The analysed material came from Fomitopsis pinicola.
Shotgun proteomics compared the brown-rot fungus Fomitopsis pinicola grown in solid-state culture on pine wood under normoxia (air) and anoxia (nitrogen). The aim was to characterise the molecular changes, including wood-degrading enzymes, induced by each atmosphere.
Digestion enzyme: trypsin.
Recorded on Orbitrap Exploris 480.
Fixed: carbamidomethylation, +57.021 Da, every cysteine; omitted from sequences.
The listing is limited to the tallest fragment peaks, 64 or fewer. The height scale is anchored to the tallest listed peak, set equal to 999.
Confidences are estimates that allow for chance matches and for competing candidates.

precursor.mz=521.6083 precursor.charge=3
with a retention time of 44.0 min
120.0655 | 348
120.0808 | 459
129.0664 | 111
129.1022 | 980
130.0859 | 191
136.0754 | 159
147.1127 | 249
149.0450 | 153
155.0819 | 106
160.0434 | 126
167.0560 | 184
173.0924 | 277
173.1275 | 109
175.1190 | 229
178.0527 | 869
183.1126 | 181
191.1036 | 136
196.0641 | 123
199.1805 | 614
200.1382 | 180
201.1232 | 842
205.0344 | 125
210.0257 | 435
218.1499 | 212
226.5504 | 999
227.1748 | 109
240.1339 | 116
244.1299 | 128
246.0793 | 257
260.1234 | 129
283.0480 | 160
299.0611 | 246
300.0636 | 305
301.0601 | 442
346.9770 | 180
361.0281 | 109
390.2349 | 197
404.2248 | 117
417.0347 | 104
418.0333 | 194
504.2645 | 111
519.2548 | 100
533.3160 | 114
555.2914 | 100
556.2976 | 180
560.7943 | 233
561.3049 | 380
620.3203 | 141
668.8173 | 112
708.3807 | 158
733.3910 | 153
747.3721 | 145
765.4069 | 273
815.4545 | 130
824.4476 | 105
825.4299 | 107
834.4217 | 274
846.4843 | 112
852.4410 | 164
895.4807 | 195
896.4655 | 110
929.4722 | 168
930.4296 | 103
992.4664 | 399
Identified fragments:
129.1022  y(1)-H2O
201.1232  y(2)-NH3
199.1805  a(2)
992.4664  y(10)
147.1127  y(1)
560.7943  y(11)^2
218.1499  y(2)
390.2349  y(4)
130.0859  y(1)-NH3
200.1382  y(2)-H2O
929.4722  b(9)
244.1299  int. ATA
668.8173  y(13)^2
227.1748  b(2)
Match: LLTDKGADDIMATAK
Probability correct: 99%
Mods: none
Molecular formula: C66H115N17O24S
Mass error: +0.6 ppm
Share of listed intensity explained: 30%
Bonds covered: 7 of 14
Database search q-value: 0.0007
Precursor neutral mass: 1561.803 Da
Stretches of unproven order: T3-D4, G6-D9, I10-M11, A12-T13